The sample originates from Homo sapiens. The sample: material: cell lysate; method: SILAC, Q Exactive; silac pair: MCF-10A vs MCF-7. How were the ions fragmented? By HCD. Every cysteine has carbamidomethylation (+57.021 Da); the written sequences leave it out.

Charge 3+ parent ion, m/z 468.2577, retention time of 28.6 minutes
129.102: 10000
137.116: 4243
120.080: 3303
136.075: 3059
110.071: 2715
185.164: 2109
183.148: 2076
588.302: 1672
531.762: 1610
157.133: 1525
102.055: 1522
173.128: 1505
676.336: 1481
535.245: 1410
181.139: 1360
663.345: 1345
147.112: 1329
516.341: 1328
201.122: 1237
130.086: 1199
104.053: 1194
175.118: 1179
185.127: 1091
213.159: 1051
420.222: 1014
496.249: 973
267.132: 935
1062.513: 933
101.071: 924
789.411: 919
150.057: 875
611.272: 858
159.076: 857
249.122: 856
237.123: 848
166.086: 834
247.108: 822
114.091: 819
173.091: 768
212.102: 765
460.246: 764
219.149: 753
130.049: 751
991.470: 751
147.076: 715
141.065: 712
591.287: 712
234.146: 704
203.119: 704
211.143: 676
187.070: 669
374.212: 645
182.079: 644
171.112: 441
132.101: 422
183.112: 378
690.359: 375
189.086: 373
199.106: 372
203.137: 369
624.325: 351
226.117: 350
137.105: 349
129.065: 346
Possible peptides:
1) KVIADNVKDWSK - 99%
Intensity explained: 31%; From protein: Triosephosphate isomerase (TPI1, P60174); Location: 149-160; Neutral mass: 1401.751 Da; Stretches of unproven order: K1-V2, D5-V7
Peaks accounted for:
129.102: 10000 (y1-H2O+)
137.116: 4243 (n/a)
120.080: 3303 (n/a)
136.075: 3059 (n/a)
110.071: 2715 (n/a)
185.164: 2109 (n/a)
183.148: 2076 (n/a)
588.302: 1672 (y10++)
531.762: 1610 (y9++)
157.133: 1525 (n/a)
102.055: 1522 (n/a)
173.128: 1505 (n/a)
676.336: 1481 (n/a)
535.245: 1410 (y4+)
181.139: 1360 (n/a)
663.345: 1345 (y5+)
147.112: 1329 (y1+)
516.341: 1328 (n/a)
201.122: 1237 (n/a)
130.086: 1199 (y1-NH3+)
104.053: 1194 (n/a)
175.118: 1179 (n/a)
185.127: 1091 (n/a)
213.159: 1051 (n/a)
420.222: 1014 (y3+)
496.249: 973 (y8++)
267.132: 935 (n/a)
1062.513: 933 (y9+)
101.071: 924 (n/a)
789.411: 919 (n/a)
150.057: 875 (n/a)
611.272: 858 (n/a)
159.076: 857 (n/a)
249.122: 856 (n/a)
237.123: 848 (n/a)
166.086: 834 (n/a)
247.108: 822 (n/a)
114.091: 819 (n/a)
173.091: 768 (n/a)
212.102: 765 (n/a)
460.246: 764 (n/a)
219.149: 753 (n/a)
130.049: 751 (n/a)
991.470: 751 (y8+)
147.076: 715 (n/a)
141.065: 712 (n/a)
591.287: 712 (n/a)
234.146: 704 (y2+)
203.119: 704 (n/a)
211.143: 676 (b2-NH3+)
187.070: 669 (n/a)
374.212: 645 (n/a)
182.079: 644 (n/a)
171.112: 441 (n/a)
132.101: 422 (n/a)
183.112: 378 (n/a)
690.359: 375 (n/a)
189.086: 373 (n/a)
199.106: 372 (n/a)
203.137: 369 (n/a)
624.325: 351 (b6-NH3+)
226.117: 350 (n/a)
137.105: 349 (n/a)
129.065: 346 (n/a)